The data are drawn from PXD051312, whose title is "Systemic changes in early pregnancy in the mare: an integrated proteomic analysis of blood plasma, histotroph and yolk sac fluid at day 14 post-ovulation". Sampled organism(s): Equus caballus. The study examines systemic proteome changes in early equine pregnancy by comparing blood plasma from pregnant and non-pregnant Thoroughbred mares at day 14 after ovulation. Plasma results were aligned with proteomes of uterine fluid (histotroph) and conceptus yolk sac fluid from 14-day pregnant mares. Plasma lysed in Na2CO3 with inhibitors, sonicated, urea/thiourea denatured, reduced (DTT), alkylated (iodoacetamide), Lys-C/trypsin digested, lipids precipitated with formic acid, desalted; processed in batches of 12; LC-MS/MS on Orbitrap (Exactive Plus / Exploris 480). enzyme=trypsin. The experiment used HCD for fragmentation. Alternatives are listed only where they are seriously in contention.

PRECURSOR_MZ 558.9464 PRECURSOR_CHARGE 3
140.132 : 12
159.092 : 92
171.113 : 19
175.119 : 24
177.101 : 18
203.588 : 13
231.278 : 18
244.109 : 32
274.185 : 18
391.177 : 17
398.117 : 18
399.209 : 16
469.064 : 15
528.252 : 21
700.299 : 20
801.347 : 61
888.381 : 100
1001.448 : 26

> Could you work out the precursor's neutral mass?
Applying (m/z − 1.00728) × 3 yields 1673.817 Da.

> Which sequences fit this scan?
LGIWGFLSTGDEHSR
Probability correct: 0.99

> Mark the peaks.
159.092,Imm-W
171.113,b2
175.119,y1
244.109,int(WG)
391.177,int(WGF)
399.209,y3
528.252,y4
700.299,y6
801.347,y7
888.381,y8

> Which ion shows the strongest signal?
Assignment for m/z 888.381: y8, i.e. the last 8 residues (STGDEHSR), charge 1+.

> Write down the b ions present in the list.
b2.